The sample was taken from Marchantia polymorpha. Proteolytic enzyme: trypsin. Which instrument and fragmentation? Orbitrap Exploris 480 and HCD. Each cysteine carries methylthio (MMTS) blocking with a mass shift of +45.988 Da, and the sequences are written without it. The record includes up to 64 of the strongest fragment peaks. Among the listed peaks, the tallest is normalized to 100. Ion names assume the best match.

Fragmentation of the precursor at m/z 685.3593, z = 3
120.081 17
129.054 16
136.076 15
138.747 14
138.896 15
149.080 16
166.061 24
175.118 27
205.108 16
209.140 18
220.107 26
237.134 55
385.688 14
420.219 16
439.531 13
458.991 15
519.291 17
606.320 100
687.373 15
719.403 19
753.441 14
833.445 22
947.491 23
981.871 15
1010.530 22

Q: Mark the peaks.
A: Imm-F 120.081; y1 175.118; a2 209.140; b2 237.134; y4 420.219; y5 519.291; y6 606.320; int(PLTFID) 687.373; y7 719.403; y8 833.445; y9 947.491; b9 1010.530

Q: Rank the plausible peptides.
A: VHPLTFIDSPNNLSVSSAR, confident, 99%

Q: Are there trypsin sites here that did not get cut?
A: Missed cleavages: none.

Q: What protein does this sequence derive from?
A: Cellulose synthase (AXG93_702s1210, A0A176W919), residues 194 to 212.